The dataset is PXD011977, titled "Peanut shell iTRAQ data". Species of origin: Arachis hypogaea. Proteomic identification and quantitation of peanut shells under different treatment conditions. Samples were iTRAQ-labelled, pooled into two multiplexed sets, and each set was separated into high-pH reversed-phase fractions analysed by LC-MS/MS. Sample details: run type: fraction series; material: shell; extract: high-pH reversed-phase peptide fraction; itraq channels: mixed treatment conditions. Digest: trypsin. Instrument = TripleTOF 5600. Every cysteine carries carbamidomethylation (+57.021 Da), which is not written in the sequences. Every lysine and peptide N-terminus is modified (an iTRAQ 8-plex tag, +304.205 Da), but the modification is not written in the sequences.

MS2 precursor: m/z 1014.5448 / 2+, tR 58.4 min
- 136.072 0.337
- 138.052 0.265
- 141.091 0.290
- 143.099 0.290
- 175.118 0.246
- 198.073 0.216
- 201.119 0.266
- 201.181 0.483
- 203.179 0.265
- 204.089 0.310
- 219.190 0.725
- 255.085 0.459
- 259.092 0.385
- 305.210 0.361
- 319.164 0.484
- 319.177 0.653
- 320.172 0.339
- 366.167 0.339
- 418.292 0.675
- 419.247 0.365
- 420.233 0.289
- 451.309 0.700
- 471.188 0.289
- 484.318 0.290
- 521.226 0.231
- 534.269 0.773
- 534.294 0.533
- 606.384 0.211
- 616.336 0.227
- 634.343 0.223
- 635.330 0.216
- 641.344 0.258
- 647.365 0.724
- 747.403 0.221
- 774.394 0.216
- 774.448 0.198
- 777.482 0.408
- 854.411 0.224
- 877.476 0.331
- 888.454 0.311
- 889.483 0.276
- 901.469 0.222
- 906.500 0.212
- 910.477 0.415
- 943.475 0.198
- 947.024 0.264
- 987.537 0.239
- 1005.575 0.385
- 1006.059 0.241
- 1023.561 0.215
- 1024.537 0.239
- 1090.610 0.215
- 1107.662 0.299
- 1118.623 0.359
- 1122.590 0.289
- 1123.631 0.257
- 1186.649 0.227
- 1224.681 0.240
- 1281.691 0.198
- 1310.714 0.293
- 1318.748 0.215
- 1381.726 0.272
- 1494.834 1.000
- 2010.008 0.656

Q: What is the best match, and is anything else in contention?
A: NDLASTVIYLISDGSR
Reliability: secure, 99%
Alternatives: none in contention

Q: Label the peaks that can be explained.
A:
y1 +R 175.118
y3 +GS 319.177
y5 +SD 521.226
y7 +LI 747.403
y8 +Y 910.477
y9 +I 1023.561
y12 +STV 1310.714
y13 +A 1381.726
y14 +L 1494.834
b1 +N 419.247
b3 +DL 647.365
b6 +AST 906.500
b8 +VI 1118.623
b9 +Y 1281.691
b7-H2O 987.537

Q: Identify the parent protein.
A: Uncharacterized protein (Ahy_A06g030169, A0A445CVG4), residues 231 to 246 (shared; other genes: 1).

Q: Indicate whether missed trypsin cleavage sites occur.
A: None present.

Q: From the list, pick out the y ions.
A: y1, y3, y5, y7, y8, y9, y12, y13 and y14.

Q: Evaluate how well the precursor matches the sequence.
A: Calculation gives m/z 1014.5494, hence an error of -4.5 ppm.